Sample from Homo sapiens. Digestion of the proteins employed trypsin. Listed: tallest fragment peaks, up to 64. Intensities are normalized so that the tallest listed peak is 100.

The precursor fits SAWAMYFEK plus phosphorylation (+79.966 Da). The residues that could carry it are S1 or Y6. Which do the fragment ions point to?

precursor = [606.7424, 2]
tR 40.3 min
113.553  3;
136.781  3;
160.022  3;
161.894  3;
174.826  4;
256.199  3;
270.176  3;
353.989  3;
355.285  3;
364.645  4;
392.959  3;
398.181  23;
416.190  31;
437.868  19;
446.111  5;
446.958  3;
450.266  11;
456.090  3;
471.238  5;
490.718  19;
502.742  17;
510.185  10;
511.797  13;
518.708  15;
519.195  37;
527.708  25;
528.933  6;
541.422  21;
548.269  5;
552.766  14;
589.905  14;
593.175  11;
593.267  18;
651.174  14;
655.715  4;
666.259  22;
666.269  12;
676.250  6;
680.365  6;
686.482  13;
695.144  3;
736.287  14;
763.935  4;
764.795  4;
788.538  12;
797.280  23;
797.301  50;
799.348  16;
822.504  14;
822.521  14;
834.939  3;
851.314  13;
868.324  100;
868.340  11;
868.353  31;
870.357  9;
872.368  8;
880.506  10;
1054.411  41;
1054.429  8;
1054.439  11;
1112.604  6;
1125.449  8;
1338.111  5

ion(s): y5 at 797.301, y6 at 868.324 and y7 at 1054.411 | fits: Y6 | does not fit: S1. The modification is placed on Y6, which gives SAWAMY(+79.97)FEK.

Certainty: firm, 99%
Assigned peaks:
398.181 b4-H2O
416.190 b4
518.708 y7-H2O++
519.195 y7-NH3++
527.708 y7++
666.259 y4
797.301 y5
851.314 y6-NH3
868.324 y6
1054.411 y7
1125.449 y8